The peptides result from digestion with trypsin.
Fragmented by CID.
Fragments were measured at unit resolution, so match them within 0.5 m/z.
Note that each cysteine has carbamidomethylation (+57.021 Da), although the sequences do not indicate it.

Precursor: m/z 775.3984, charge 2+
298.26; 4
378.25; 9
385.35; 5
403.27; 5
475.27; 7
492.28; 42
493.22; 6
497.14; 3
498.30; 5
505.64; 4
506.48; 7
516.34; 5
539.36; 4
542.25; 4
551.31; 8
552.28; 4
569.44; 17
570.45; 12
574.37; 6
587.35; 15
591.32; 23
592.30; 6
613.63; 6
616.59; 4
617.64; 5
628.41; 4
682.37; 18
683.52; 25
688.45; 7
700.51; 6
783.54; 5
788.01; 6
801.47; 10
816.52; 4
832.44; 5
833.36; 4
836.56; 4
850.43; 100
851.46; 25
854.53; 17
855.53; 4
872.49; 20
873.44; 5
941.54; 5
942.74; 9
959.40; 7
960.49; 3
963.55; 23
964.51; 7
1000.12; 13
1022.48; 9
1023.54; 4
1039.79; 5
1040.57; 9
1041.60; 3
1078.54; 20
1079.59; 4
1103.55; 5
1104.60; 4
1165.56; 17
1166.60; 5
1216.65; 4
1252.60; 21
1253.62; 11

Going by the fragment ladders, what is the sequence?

Precursor m/z 775.3984 at 2+ works out to 1548.782 Da neutral mass.

y series, reading in from the C-terminus, initial value water plus a proton (19.018):
y 378.25: +359.23 = a gap (residues unknown)
y 492.28: +114.03 = N
y 591.32: +99.04 = V
y 850.43: +259.11 = a gap that could be C(+57.02) + V, or K/Q + M
y 963.55: +113.12 = L/I
y 1078.54: +114.99 = D
y 1165.56: +87.02 = S
y 1252.60: +87.04 = S
The last y ion falls 297.19 short of MH+, which corresponds to a gap that could be C(+57.02) + H

The b-ion series, read from the N-terminus, with a start of 1.007 (one proton):
b 298.26: +297.25 = a gap that could be C(+57.02) + H
b 385.35: +87.09 = S
b 587.35: +202.00 = a gap that could be A + M, or D + S, or T + T
b 700.51: +113.16 = L/I
b 801.47: +100.96 = T
b 872.49: +71.02 = A
b 959.40: +86.91 = S

Together the steps give (297.25 Da)SSDLTASVN(359.23 Da), with each open stretch written as its mass. Each L may be isoleucine.

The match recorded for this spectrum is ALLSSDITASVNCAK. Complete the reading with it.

Gap 297.25 -> ALL (297.205)
Gap 359.23 -> C[Carbamidomethyl]AK (359.163)
The whole peptide comes to 1548.782 Da, against 1548.782 measured.

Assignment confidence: near certain, 99%
Matched peaks:
850.43 → y8
492.28 → y4
683.52 → y13²⁺
851.46 → y8 iso1
591.32 → y5
963.55 → y9
1252.60 → y12
1078.54 → y10
872.49 → b9
682.37 → b7-H2O
1165.56 → y11
854.53 → b9-H2O
569.44 → b6-H2O
587.35 → b6
1253.62 → y12 iso1
801.47 → b8
378.25 → y3
1040.57 → b11-H2O
959.40 → b10
475.27 → y4-NH3
964.51 → y9 iso1
700.51 → b7
493.22 → y4 iso1
592.30 → y5 iso1
941.54 → b10-H2O
783.54 → b8-H2O
832.44 → y8-H2O
385.35 → b4
1166.60 → y11 iso1
873.44 → b9 iso1
1079.59 → y10 iso1
855.53 → b9-H2O iso1
298.26 → b3
960.49 → b10 iso1
1041.60 → b11-H2O iso1